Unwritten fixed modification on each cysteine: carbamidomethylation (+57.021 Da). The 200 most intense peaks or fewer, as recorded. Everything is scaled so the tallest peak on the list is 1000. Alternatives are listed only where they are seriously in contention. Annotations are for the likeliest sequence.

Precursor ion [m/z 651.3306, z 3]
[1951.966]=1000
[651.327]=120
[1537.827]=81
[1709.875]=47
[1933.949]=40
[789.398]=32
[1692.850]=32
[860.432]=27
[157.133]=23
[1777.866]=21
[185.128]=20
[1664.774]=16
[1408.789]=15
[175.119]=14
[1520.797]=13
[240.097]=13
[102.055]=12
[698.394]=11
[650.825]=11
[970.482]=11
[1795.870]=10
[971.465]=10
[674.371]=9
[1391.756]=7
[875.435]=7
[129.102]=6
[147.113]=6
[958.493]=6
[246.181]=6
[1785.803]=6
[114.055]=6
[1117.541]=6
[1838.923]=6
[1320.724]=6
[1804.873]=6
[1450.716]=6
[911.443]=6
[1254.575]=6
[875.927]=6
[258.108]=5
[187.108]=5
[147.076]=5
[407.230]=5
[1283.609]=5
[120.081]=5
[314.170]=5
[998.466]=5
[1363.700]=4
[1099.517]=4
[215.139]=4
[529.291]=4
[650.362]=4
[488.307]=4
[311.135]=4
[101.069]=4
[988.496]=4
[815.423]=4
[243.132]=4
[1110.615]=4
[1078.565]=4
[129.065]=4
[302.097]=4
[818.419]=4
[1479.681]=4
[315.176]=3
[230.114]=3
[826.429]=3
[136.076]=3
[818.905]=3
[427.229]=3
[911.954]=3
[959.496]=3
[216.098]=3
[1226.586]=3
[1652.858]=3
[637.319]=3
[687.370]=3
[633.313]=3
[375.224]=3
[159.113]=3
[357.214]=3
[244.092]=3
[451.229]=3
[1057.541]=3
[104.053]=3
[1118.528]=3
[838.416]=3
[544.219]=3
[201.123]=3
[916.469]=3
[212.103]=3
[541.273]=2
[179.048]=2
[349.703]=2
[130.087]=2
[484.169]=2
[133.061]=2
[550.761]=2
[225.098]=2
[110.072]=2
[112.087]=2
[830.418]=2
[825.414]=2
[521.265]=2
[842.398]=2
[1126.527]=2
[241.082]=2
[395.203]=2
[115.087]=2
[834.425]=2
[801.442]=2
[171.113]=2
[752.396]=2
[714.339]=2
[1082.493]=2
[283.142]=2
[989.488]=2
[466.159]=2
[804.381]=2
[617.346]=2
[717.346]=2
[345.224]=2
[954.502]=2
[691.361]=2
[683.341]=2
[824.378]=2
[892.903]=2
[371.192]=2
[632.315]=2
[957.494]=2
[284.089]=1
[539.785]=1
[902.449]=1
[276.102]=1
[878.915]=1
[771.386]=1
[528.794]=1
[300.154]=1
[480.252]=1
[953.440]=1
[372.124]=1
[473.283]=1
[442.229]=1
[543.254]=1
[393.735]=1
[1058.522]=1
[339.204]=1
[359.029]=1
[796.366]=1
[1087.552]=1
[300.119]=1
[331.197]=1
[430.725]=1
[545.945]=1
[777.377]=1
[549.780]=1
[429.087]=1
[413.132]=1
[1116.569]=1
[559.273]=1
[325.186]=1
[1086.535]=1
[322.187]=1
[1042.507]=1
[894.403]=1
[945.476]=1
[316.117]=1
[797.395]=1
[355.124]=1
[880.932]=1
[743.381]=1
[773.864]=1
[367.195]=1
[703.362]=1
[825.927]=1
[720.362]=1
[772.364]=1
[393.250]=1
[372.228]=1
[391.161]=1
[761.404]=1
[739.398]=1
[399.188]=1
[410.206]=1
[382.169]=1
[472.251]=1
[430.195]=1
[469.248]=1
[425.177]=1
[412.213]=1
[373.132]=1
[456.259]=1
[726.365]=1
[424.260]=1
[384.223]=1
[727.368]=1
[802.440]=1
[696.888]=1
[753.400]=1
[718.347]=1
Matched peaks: 175.119 y1 +R, 345.224 y3 +GL, 473.283 y4 +Q, 698.394 y6 +PQ, 349.703 y6²⁺, 1110.615 y9 +RQQ, 1408.789 y12 +AAR, 1537.827 y13 +E, 1652.858 y14 +D, 1709.875 y15 +G, 1838.923 y16 +E, 114.055 b1 +[Acetyl]-A, 300.119 b3 +EG, 998.466 b9, 1126.527 b10 +Q, 1254.575 b11 +Q, 1479.681 b13 +PQ, 804.381 b14²⁺ +Q, 1664.774 b15 +G, 1777.866 b16 +L, 456.259 y4-NH3, 469.248 y8-NH3²⁺, 1320.724 y11-NH3, 1391.756 y12-NH3, 1520.797 y13-NH3, 818.419 y14-NH3²⁺, 1692.850 y15-NH3, 911.443 y16-NH3²⁺, 824.378 b15-NH3²⁺, 1226.586 a11, 651.327 p³⁺, 1951.966 p, 102.055 immonium E, 112.087 immonium R-NH3
Shortlist: {"[Acetyl]-AEGDEAARRQQPQQGLR": 0.90}
Modified residues: acetylation on the N-terminus; Molecular formula: C78H130N30O29; Mass error: +4.1 ppm; Intensity explained: 72%; Bonds covered: 13 of 16; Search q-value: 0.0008; Protein: Atlastin-2 (Atl2, Q6PA06); Stretches of unproven order: A6-R8, P12-Q13

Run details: Sample species: Mus musculus. Digestion protocol: none (no protease). Acquisition was done on Q Exactive.